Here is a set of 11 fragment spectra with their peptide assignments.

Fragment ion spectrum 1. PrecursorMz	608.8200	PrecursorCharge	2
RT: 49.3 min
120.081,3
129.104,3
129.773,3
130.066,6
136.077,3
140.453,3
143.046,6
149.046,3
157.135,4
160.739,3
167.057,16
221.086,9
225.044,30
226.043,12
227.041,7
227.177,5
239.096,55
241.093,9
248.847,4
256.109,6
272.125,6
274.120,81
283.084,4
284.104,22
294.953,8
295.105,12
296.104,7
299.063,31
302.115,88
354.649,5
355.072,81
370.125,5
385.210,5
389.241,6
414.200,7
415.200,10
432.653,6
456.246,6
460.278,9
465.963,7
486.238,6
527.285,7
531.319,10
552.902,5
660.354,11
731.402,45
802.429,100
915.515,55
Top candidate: N(deam)WLAAEAALEK
Estimated probability: 90%
Annotated peaks:
| m/z | ion |
|---|---|
| 129.10 | y1-H2O |
| 272.13 | AAE internal |
| 274.12 | a2 |
| 284.10 | b2-H2O |
| 302.12 | b2 |
| 385.21 | LAAE internal |
| 389.24 | y3 |
| 415.20 | b3 |
| 460.28 | y4 |
| 486.24 | b4 |
| 531.32 | y5 |
| 660.35 | y6 |
| 731.40 | y7 |
| 802.43 | y8 |
| 915.52 | y9 |

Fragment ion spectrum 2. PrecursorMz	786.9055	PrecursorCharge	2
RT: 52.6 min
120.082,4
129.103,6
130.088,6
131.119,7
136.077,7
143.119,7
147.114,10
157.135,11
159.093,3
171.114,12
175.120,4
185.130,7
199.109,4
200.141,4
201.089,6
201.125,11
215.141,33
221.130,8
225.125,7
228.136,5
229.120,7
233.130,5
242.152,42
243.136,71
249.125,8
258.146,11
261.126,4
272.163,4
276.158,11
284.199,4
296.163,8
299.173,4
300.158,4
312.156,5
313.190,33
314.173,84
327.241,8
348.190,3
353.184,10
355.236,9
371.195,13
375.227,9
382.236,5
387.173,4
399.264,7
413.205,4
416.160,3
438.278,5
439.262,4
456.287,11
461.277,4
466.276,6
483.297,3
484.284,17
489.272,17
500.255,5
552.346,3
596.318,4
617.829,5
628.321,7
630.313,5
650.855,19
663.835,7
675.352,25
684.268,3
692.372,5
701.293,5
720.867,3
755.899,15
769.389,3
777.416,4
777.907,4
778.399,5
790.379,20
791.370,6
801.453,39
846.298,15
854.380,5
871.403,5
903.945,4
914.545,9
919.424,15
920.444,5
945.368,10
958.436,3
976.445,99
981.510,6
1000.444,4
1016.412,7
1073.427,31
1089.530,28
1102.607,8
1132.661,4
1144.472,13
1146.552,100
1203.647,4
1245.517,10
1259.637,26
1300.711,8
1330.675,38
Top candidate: IQ(deam)ALGLGEDWNVEK
Estimated probability: 99%
Annotated peaks:
| m/z | ion |
|---|---|
| 129.10 | y1-H2O |
| 130.09 | y1-NH3 |
| 143.12 | LG-CO internal |
| 147.11 | y1 |
| 157.14 | AL-CO internal |
| 159.09 | immonium W |
| 171.11 | LG internal |
| 185.13 | AL internal |
| 201.09 | Q(deam)A internal |
| 201.13 | VE-CO internal |
| 215.14 | a2 |
| 225.13 | b2-H2O |
| 228.14 | GLG internal |
| 229.12 | VE internal |
| 242.15 | ALG internal |
| 243.14 | b2 |
| 258.15 | y2-H2O |
| 276.16 | y2 |
| 284.20 | LGL internal |
| 296.16 | b3-H2O |
| 300.16 | LGE internal |
| 314.17 | b3 |
| 355.24 | ALGL internal |
| 371.20 | Q(deam)ALG internal |
| 375.23 | y3 |
| 416.16 | DWN internal |
| 456.29 | a5 |
| 484.28 | b5 |
| 489.27 | y4 |
| 675.35 | y5 |
| 777.91 | precursor-H2O(2+) |
| 778.40 | precursor-NH3(2+) |
| 790.38 | y6 |
| 919.42 | y7 |
| 958.44 | y8-H2O |
| 976.45 | y8 |
| 1089.53 | y9 |
| 1146.55 | y10 |
| 1259.64 | y11 |
| 1330.68 | y12 |

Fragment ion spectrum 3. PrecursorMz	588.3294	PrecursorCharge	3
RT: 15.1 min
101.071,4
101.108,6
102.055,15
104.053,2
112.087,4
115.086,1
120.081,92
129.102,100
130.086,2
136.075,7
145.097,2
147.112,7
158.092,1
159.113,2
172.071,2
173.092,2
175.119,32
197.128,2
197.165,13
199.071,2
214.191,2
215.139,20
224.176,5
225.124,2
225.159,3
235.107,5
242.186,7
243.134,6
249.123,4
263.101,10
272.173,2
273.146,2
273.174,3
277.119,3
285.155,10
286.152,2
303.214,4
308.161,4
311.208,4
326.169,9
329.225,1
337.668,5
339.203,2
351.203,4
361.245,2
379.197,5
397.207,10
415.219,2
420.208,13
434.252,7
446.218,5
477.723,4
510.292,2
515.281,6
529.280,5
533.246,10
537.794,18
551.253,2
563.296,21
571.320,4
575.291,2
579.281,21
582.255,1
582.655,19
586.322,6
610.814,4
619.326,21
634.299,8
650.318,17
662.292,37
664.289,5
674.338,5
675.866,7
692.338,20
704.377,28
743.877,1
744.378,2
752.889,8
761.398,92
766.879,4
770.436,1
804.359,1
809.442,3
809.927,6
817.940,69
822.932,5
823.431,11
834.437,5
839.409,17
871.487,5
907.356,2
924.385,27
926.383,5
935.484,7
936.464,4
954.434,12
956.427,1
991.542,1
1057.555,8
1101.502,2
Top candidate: KLNGLYPFRVNSAQR
Estimated probability: 99%
Annotated peaks:
| m/z | ion |
|---|---|
| 101.07 | immonium Q |
| 101.11 | a1 |
| 112.09 | immonium R-NH3 |
| 120.08 | immonium F |
| 136.08 | immonium Y |
| 158.09 | y1-NH3 |
| 172.07 | NG internal |
| 175.12 | y1 |
| 214.19 | a2 |
| 224.18 | b2-H2O |
| 225.16 | b2-NH3 |
| 242.19 | b2 |
| 285.16 | LNG internal |
| 286.15 | y2-NH3 |
| 339.20 | b3-NH3 |
| 529.28 | y9-NH3(2+) |
| 537.79 | y9(2+) |
| 575.29 | y5 |
| 582.66 | precursor-NH3(3+) |
| 610.81 | y10-NH3(2+) |
| 619.33 | y10(2+) |
| 675.87 | y11(2+) |
| 704.38 | y12(2+) |
| 752.89 | y13-NH3(2+) |
| 761.40 | y13(2+) |
| 817.94 | y14(2+) |
| 1057.56 | y9-NH3 |

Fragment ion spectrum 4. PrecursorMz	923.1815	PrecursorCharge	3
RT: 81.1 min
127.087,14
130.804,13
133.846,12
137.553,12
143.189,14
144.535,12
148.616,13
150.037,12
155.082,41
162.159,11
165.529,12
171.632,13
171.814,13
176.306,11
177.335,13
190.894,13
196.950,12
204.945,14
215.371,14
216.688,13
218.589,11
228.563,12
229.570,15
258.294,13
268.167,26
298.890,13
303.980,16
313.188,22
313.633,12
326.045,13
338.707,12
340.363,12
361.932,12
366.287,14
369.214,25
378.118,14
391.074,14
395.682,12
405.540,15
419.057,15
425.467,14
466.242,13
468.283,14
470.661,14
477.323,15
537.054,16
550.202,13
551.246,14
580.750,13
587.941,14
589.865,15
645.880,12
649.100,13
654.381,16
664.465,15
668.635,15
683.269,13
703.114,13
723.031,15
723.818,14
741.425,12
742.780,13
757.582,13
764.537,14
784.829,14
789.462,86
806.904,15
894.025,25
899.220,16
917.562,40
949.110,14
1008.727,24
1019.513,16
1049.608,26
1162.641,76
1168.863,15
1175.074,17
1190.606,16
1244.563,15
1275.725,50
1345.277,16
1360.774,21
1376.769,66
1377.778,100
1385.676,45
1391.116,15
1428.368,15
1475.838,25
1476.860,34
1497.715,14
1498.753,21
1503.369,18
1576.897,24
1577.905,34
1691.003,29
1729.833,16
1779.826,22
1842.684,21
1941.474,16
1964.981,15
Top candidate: IAQYLATYGPITVTINMKPLQLYR
Estimated probability: 90%
Annotated peaks:
| m/z | ion |
|---|---|
| 268.17 | GPI internal |
| 313.19 | b3 |
| 369.21 | GPIT internal |
| 789.46 | y6 |
| 894.03 | y15(2+) |
| 917.56 | y7 |
| 1162.64 | y9 |
| 1275.73 | y10 |
| 1376.77 | y11 |
| 1377.78 | y11 isotope |
| 1475.84 | y12 |
| 1576.90 | y13 |
| 1577.91 | y13 isotope |

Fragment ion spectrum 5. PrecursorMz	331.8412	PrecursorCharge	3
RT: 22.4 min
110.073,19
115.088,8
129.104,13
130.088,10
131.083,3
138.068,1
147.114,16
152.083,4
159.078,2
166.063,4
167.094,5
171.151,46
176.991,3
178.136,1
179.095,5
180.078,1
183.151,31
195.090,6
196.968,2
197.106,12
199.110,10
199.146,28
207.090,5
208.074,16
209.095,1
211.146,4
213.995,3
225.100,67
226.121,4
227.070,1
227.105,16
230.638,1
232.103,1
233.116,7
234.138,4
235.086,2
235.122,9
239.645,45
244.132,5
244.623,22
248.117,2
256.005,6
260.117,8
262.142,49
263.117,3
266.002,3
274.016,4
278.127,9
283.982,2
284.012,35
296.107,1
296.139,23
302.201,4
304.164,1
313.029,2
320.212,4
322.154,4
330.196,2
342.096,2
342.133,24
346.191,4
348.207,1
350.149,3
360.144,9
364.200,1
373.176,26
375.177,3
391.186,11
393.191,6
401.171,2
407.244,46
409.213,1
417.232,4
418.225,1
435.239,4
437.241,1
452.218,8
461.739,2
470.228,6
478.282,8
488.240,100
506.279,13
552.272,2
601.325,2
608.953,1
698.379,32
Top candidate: ASHPIPEDK
Estimated probability: 99%
Annotated peaks:
| m/z | ion |
|---|---|
| 110.07 | immonium H |
| 129.10 | y1-H2O |
| 130.09 | y1-NH3 |
| 131.08 | a2 |
| 147.11 | y1 |
| 159.08 | b2 |
| 244.13 | y2-H2O |
| 244.62 | y4(2+) |
| 262.14 | y2 |
| 278.13 | b3-H2O |
| 296.14 | b3 |
| 322.15 | SHP internal |
| 342.13 | PED internal |
| 348.21 | HPI internal |
| 373.18 | y3-H2O |
| 375.18 | b4-H2O |
| 391.19 | y3 |
| 393.19 | b4 |
| 418.23 | y7(2+) |
| 435.24 | SHPI internal |
| 437.24 | PIPE internal |
| 461.74 | y8(2+) |
| 470.23 | y4-H2O |
| 478.28 | a5 |
| 488.24 | y4 |
| 506.28 | b5 |
| 552.27 | PIPED internal |
| 601.33 | y5 |
| 698.38 | y6 |

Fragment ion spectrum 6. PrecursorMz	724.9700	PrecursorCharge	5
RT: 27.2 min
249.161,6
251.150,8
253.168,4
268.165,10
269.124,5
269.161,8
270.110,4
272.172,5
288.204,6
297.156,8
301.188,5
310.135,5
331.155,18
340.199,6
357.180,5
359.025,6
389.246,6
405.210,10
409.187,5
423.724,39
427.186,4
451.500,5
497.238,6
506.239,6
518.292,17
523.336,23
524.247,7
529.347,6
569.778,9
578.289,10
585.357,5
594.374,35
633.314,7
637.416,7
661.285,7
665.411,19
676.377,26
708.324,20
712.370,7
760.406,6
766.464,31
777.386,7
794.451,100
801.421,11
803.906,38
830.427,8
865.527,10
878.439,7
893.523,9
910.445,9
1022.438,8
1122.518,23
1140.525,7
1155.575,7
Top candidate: RVPVAAAEVPGAAAEEAPGRDPSPVAPPDGRDETLR
Estimated probability: 90%
Annotated peaks:
| m/z | ion |
|---|---|
| 253.17 | b5-H2O(2+) |
| 268.17 | PVA internal |
| 270.11 | PDG internal |
| 288.20 | y2 |
| 297.16 | PGAA internal |
| 389.25 | y3 |
| 423.72 | y7(2+) |
| 497.24 | PGAAAE internal |
| 518.29 | y4 |
| 523.34 | b5 |
| 569.78 | y10-NH3(2+) |
| 578.29 | y10(2+) |
| 594.37 | b6 |
| 633.31 | y5 |
| 637.42 | a7 |
| 665.41 | b7 |
| 794.45 | b8 |
| 803.91 | y15(2+) |
| 865.53 | a9 |
| 893.52 | b9 |
| 1155.58 | y10 |

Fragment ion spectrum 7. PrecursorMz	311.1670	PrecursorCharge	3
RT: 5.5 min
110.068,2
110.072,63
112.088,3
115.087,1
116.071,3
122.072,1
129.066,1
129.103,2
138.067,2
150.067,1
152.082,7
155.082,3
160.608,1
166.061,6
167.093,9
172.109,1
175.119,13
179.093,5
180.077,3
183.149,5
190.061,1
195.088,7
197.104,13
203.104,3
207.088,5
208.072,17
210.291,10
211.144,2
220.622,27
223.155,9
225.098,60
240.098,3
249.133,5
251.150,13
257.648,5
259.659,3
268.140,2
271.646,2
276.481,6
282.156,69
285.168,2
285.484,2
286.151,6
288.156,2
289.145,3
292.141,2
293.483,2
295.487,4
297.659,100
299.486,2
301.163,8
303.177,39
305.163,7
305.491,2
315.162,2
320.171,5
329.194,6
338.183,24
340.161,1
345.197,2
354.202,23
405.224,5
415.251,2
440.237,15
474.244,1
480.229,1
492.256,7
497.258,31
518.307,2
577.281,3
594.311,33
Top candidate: SHLPGHQR
Estimated probability: 99%
Annotated peaks:
| m/z | ion |
|---|---|
| 110.07 | immonium H |
| 112.09 | immonium R-NH3 |
| 155.08 | PG internal |
| 167.09 | GH-CO internal |
| 175.12 | y1 |
| 183.15 | LP-CO internal |
| 195.09 | GH internal |
| 197.10 | a2 |
| 207.09 | b2-H2O |
| 211.14 | LP internal |
| 220.62 | y3(2+) |
| 223.16 | HL-CO internal |
| 225.10 | b2 |
| 249.13 | y4(2+) |
| 251.15 | HL internal |
| 282.16 | y7(3+) |
| 285.17 | y2-H2O |
| 286.15 | y2-NH3 |
| 289.15 | y5-NH3(2+) |
| 292.14 | PGH internal |
| 297.66 | y5(2+) |
| 303.18 | y2 |
| 305.16 | precursor-H2O(3+) |
| 305.49 | precursor-NH3(3+) |
| 315.16 | b6(2+) |
| 320.17 | b3-H2O |
| 338.18 | b3 |
| 354.20 | y6(2+) |
| 405.22 | HLPG internal |
| 440.24 | y3 |
| 474.24 | b5-H2O |
| 480.23 | y4-NH3 |
| 492.26 | b5 |
| 497.26 | y4 |
| 577.28 | y5-NH3 |
| 594.31 | y5 |

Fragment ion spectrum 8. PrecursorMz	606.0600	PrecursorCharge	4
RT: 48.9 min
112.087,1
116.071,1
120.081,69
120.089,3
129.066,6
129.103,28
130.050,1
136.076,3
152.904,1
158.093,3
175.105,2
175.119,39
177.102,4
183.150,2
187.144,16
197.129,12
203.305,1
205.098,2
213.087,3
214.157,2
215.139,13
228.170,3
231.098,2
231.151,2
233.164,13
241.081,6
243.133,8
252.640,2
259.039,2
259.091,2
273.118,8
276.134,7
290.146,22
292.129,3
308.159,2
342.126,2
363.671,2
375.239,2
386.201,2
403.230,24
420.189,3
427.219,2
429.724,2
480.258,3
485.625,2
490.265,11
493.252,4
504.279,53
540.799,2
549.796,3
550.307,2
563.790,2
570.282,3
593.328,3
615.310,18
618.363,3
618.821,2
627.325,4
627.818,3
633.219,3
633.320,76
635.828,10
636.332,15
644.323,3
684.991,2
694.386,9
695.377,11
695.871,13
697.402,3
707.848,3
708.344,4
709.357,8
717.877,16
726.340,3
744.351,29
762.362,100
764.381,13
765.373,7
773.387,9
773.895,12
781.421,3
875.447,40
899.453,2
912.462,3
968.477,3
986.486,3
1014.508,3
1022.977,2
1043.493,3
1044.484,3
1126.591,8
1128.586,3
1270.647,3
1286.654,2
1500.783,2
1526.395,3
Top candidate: KVFDKYMTISGFQIEETIDR isolated at M+1
Estimated probability: 90%
Annotated peaks:
| m/z | ion |
|---|---|
| 112.09 | immonium R-NH3 |
| 120.08 | immonium F |
| 136.08 | immonium Y |
| 158.09 | y1-NH3 |
| 175.12 | y1 |
| 177.10 | GF-CO internal |
| 187.14 | TI-CO internal |
| 197.13 | TI-H2O internal |
| 205.10 | GF internal |
| 213.09 | ET-H2O internal |
| 215.14 | TI internal |
| 228.17 | b2 |
| 231.10 | ET internal |
| 241.08 | EE-H2O internal |
| 243.13 | IE internal |
| 252.64 | y4(2+) |
| 259.09 | EE internal |
| 273.12 | y2-NH3 |
| 276.13 | FQ internal |
| 290.15 | y2 |
| 292.13 | SGF internal |
| 308.16 | y5-H2O(2+) |
| 375.24 | b3 |
| 386.20 | y3-NH3 |
| 403.23 | y3 |
| 420.19 | SGFQ internal |
| 490.27 | b4 |
| 493.25 | y8-H2O(2+) |
| 504.28 | y4 |
| 615.31 | y5-H2O |
| 618.36 | b5 |
| 633.32 | y5 |
| 635.83 | b11(2+) |
| 636.33 | b11(2+) isotope |
| 644.32 | y16(3+) |
| 709.36 | b12(2+) |
| 744.35 | y6-H2O |
| 762.36 | y6 |
| 764.38 | b13-H2O(2+) |
| 773.39 | b13(2+) |
| 773.90 | b13(2+) isotope |
| 781.42 | b6 |
| 875.45 | y7 |
| 912.46 | b7 |
| 986.49 | y8-NH3 |
| 1126.59 | b9 |
| 1270.65 | b11 |

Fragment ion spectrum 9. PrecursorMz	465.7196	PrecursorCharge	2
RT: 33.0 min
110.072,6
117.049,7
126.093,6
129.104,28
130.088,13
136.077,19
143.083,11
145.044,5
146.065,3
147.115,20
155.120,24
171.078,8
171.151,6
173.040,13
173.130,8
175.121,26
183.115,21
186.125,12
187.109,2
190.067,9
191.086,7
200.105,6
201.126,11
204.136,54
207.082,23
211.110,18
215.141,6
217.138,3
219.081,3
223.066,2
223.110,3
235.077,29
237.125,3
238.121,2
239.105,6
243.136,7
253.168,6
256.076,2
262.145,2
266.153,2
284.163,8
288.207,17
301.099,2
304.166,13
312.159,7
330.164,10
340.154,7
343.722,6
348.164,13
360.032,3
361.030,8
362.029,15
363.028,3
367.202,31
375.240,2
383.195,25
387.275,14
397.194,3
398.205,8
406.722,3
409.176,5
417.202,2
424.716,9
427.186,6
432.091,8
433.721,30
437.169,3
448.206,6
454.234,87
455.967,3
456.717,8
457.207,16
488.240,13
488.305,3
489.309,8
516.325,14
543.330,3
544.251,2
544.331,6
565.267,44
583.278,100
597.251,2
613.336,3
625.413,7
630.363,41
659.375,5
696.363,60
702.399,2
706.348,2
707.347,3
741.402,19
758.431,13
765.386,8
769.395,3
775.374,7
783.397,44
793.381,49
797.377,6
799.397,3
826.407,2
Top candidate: M(ox)SLESYGK
Estimated probability: 99%
Annotated peaks:
| m/z | ion |
|---|---|
| 129.10 | y1-H2O |
| 130.09 | y1-NH3 |
| 136.08 | immonium Y |
| 147.12 | y1 |
| 171.08 | b2-CH4SO |
| 173.13 | SL-CO internal |
| 183.12 | SL-H2O internal |
| 186.13 | y2-H2O |
| 187.11 | y2-NH3 |
| 201.13 | SL internal |
| 204.14 | y2 |
| 207.08 | a2 |
| 215.14 | LE-CO internal |
| 235.08 | b2 |
| 243.14 | LE internal |
| 284.16 | b3-CH4SO |
| 348.16 | b3 |
| 367.20 | y3 |
| 383.20 | y7-H2O(2+) |
| 417.20 | SLES internal |
| 433.72 | precursor-CH4SO(2+) |
| 437.17 | ESYG internal |
| 454.23 | y4 |
| 456.72 | precursor-H2O(2+) |
| 457.21 | precursor-NH3(2+) |
| 565.27 | y5-H2O |
| 583.28 | y5 |
| 696.36 | y6 |
| 765.39 | y7-H2O |
| 783.40 | y7 |

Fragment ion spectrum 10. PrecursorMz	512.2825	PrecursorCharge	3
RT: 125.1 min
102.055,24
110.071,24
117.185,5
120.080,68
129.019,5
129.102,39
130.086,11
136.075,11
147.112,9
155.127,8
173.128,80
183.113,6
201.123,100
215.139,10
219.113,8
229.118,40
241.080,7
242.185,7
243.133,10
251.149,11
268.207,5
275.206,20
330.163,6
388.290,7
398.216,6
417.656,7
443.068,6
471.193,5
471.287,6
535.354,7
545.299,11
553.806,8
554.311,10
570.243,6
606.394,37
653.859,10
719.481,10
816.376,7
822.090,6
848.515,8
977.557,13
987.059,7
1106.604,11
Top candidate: VESLQ(deam)EEIAFLKK
Estimated probability: 99%
Annotated peaks:
| m/z | ion |
|---|---|
| 102.06 | immonium E |
| 120.08 | immonium F |
| 129.10 | y1-H2O |
| 130.09 | y1-NH3 |
| 147.11 | y1 |
| 201.12 | a2 |
| 215.14 | LQ(deam)-CO internal |
| 219.11 | AF internal |
| 229.12 | b2 |
| 242.19 | LK internal |
| 243.13 | LQ(deam) internal |
| 275.21 | y2 |
| 330.16 | ESL internal |
| 388.29 | y3 |
| 535.35 | y4 |
| 545.30 | y9-NH3(2+) |
| 553.81 | y9(2+) |
| 554.31 | y9(2+) isotope |
| 606.39 | y5 |
| 653.86 | y11(2+) |
| 719.48 | y6 |
| 816.38 | b7 |
| 848.52 | y7 |
| 977.56 | y8 |
| 1106.60 | y9 |

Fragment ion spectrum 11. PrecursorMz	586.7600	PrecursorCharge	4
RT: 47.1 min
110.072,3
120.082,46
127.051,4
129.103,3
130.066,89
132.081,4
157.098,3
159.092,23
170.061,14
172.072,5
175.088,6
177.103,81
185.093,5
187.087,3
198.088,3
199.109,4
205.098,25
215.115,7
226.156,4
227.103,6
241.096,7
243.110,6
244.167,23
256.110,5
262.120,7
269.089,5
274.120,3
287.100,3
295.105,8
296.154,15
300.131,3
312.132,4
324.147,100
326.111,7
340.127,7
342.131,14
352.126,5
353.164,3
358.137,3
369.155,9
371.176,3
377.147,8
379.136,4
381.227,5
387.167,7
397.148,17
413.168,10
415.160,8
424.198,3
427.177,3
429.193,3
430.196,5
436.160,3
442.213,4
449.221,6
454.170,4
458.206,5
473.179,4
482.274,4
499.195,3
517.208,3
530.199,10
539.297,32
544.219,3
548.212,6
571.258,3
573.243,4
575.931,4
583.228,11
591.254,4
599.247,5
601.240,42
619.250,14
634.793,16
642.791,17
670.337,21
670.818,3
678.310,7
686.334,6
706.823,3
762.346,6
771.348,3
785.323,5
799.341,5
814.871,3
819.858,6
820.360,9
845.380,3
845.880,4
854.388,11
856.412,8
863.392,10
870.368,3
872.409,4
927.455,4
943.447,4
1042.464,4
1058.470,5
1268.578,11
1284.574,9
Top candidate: GFGDGGGAPSWAPEDAWM(ox)GTHPK
Estimated probability: 99%
Annotated peaks:
| m/z | ion |
|---|---|
| 110.07 | immonium H |
| 120.08 | immonium F |
| 129.10 | y1-H2O |
| 157.10 | PS-CO internal |
| 159.09 | immonium W |
| 172.07 | GGG internal |
| 177.10 | a2 |
| 185.09 | PS internal |
| 187.09 | b2-H2O |
| 199.11 | PE-CO internal |
| 205.10 | b2 |
| 226.16 | y2-H2O |
| 227.10 | PE internal |
| 243.11 | GGGA internal |
| 244.17 | y2 |
| 256.11 | SW-H2O internal |
| 262.12 | b3 |
| 274.12 | SW internal |
| 287.10 | GDGG internal |
| 342.13 | PED internal |
| 353.16 | PSW-H2O internal |
| 371.18 | PSW internal |
| 377.15 | b4 |
| 381.23 | y3 |
| 413.17 | APED internal |
| 442.21 | APSW internal |
| 473.18 | b6-H2O |
| 482.27 | y4 |
| 530.20 | b7-H2O |
| 539.30 | y5 |
| 548.21 | b7 |
| 575.93 | y15(3+) |
| 591.25 | a8 |
| 599.25 | PEDAW internal |
| 601.24 | b8-H2O |
| 619.25 | b8 |
| 642.79 | y11(2+) |
| 678.31 | y12(2+) |
| 686.33 | y6 |
| 762.35 | y13-H2O(2+) |
| 771.35 | y13(2+) |
| 785.32 | b10-H2O |
| 814.87 | y14(2+) |
| 863.39 | y15(2+) |
| 872.41 | y7 |
| 943.45 | y8 |
| 1058.47 | y9 |
| 1284.57 | y11 |

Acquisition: The sample comes from Homo sapiens. enzyme=trypsin. Fragmentation | HCD.